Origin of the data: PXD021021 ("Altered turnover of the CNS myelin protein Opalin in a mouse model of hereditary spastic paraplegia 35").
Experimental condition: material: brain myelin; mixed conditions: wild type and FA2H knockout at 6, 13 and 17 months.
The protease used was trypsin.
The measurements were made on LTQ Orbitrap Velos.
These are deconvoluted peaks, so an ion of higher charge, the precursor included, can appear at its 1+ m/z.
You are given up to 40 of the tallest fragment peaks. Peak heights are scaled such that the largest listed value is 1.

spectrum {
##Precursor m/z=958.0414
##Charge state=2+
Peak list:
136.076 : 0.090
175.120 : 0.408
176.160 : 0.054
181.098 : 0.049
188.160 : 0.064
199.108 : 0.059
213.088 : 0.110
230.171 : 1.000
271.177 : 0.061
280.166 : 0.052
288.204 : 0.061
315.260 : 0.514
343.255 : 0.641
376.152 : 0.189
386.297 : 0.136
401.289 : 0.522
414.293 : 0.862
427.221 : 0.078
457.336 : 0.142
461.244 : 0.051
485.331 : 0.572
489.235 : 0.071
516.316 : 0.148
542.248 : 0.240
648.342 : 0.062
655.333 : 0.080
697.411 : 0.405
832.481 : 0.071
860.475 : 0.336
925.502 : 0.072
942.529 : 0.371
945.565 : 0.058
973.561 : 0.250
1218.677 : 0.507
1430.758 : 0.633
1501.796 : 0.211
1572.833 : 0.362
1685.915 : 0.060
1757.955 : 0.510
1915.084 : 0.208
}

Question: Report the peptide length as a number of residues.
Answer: The peptide has 15 residues.

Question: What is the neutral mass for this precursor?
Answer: That works out to 1914.068 Da: (m/z − 1.00728) × 2.

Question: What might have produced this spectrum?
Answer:
  (tmt)-IAAPDYIPTVEDILR: 99%

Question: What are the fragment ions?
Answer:
  136.076 imm. Y
  175.120 y1
  181.098 PT-H2O internal
  199.108 PT internal
  213.088 PD internal
  230.171 intact tag
  271.177 y2-NH3
  288.204 y2
  315.260 a1
  343.255 b1
  376.152 PDY internal
  386.297 a2
  401.289 y3
  414.293 b2
  427.221 PTVE internal
  457.336 a3
  485.331 b3
  489.235 PDYI internal
  516.316 y4
  542.248 PTVED internal
  655.333 PTVEDI internal
  697.411 b5
  832.481 a6
  860.475 b6
  925.502 y8-NH3
  942.529 y8
  945.565 a7
  973.561 b7
  1218.677 y10
  1430.758 y12
  1501.796 y13
  1572.833 y14
  1915.084 prec

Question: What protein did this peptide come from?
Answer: Guanine nucleotide-binding protein G(z) subunit alpha (Gnaz, O70443), residues 163 to 177.

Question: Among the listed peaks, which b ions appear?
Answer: b1, b2, b3, b5, b6 and b7.

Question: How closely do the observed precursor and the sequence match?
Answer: Since the calculated m/z is 958.0405, the error works out to +0.9 ppm.

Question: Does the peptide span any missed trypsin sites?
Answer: No, none.